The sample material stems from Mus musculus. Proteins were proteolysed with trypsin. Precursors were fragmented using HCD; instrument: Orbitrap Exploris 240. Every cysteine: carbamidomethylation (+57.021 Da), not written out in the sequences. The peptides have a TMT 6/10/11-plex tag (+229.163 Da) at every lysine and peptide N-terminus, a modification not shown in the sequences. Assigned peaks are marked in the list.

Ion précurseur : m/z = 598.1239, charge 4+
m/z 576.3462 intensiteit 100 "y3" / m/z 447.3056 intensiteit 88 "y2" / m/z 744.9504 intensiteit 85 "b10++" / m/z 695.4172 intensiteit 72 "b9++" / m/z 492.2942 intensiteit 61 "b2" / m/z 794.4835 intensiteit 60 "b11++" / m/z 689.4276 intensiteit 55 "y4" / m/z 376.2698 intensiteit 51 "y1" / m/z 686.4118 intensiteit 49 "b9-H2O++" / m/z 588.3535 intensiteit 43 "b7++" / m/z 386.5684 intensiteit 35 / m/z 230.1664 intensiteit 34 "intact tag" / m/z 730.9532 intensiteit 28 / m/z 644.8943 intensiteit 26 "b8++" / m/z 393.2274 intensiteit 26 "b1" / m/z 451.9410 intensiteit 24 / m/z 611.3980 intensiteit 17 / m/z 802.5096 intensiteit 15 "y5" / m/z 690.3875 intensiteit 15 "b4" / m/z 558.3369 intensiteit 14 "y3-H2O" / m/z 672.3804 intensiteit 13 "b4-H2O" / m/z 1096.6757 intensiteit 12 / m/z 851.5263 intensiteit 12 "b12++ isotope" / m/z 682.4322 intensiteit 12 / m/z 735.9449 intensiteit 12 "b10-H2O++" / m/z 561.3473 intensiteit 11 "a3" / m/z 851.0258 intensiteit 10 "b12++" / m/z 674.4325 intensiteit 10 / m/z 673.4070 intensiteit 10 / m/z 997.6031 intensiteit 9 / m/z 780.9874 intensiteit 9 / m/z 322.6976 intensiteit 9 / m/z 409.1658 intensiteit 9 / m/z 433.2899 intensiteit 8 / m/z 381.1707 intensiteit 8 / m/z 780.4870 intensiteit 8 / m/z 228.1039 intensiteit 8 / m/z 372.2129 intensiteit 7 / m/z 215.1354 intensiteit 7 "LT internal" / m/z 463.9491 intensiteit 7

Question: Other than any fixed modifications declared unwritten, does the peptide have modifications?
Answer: None to report.

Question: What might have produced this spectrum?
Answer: YVPTAGKLTVVILEAK
Posterior probability: 99%
Also possible: none found

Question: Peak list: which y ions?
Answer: y1, y2, y3, y4 and y5.

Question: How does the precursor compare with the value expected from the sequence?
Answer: The theoretical m/z is 598.1314, which gives an error of -12.5 ppm.

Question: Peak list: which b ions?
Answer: b1, b2, b4, b7, b8, b9, b10, b11 and b12.

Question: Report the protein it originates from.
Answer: Synaptotagmin-1 (Syt1, P46096), residues 282 to 297.